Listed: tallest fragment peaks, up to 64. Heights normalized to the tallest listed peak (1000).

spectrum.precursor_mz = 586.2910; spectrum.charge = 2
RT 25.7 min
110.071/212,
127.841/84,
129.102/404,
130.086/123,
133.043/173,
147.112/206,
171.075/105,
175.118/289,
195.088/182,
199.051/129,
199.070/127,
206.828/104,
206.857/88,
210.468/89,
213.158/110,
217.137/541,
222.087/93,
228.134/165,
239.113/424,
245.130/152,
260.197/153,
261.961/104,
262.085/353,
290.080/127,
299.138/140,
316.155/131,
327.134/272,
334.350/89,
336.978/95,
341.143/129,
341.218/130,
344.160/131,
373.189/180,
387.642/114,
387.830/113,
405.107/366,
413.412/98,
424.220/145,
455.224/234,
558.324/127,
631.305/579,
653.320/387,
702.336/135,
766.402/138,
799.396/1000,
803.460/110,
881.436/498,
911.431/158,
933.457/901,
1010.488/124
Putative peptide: MLQPAPQDSGK
Est. probability: 0.99
Not ruled out: none close
Mods: none
Molecular formula: C49H82N14O17S
Mass error: -2.4 ppm
Intensity explained: 40%
Cleavages seen: 7 of 10
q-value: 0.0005
Protein: S-arrestin (SAG, P10523)
Residues: 135-145
Peptide ends: one end was not made by the enzyme
Ions assigned: 129.102 y1-H2O, 130.086 y1-NH3, 147.112 y1, 217.137 a2, 245.130 b2, 316.155 y6^2, 341.143 internal PQD, 373.189 b3, 455.224 y9-H2O^2, 631.305 y6, 702.336 y7, 766.402 b7, 799.396 y8, 881.436 b8

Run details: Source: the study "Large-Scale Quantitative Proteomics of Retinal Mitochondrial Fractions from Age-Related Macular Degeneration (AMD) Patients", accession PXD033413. Sample origin: Homo sapiens. Proteins were proteolysed with trypsin. Instrument | Orbitrap Fusion Lumos.